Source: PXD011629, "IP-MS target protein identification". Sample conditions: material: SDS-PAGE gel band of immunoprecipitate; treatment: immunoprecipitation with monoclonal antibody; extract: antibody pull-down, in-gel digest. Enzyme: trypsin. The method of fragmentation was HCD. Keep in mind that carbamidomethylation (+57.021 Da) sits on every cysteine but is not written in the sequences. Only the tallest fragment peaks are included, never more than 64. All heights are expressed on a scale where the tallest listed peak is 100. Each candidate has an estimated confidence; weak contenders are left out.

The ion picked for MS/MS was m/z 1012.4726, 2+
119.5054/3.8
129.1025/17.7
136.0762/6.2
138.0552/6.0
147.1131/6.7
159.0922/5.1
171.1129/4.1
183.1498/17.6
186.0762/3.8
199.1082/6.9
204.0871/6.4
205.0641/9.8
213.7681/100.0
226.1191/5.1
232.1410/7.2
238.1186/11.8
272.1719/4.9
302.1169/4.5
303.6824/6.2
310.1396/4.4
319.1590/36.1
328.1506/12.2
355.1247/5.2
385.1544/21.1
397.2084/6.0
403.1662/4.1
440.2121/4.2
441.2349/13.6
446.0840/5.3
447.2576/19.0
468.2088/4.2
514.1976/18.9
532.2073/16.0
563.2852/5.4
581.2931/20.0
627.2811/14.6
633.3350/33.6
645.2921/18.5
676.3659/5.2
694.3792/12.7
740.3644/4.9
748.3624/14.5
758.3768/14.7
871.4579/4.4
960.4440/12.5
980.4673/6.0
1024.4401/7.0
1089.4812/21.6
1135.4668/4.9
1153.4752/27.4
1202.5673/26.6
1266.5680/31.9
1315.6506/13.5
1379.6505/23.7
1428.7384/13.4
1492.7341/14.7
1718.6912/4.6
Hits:
1. M(ox)GPTELLIEM(ox)EDWKGDK: almost certain, 99%
Modifications: oxidation on M1 and oxidation on M10; Calculated mass: 2022.9278 Da; Mass error: +1.4 ppm; Explained intensity: 73%; Cleavages seen: 13 of 16; Species: Homo sapiens; Neutral mass: 2022.931 Da; Order not shown by the fragments: M1-G2, M10-E11, G15-D16
Interpreted peaks:
m/z 147.1131: y1
m/z 319.1590: y3
m/z 447.2576: y4
m/z 633.3350: y5
m/z 748.3624: y6
m/z 1024.4401: y8
m/z 1153.4752: y9
m/z 1266.5680: y10
m/z 1379.6505: y11
m/z 1492.7341: y12
m/z 205.0641: b2
m/z 302.1169: b3
m/z 403.1662: b4
m/z 532.2073: b5
m/z 645.2921: b6
m/z 758.3768: b7
m/z 871.4579: b8
m/z 129.1025: y1-H2O
m/z 960.4440: y8-CH4SO
m/z 1089.4812: y9-CH4SO
m/z 1135.4668: y9-H2O
m/z 1202.5673: y10-CH4SO
m/z 1315.6506: y11-CH4SO
m/z 1428.7384: y12-CH4SO
m/z 238.1186: b3-CH4SO
m/z 385.1544: b4-H2O
m/z 468.2088: b5-CH4SO
m/z 514.1976: b5-H2O
m/z 581.2931: b6-CH4SO
m/z 627.2811: b6-H2O
m/z 694.3792: b7-CH4SO
m/z 740.3644: b7-H2O
m/z 980.4673: p-CH4SO++
m/z 171.1129: internal-PT-CO
m/z 199.1082: internal-PT
m/z 310.1396: internal-PTE-H2O
m/z 328.1506: internal-PTE
m/z 441.2349: internal-PTEL
m/z 159.0922: Imm-W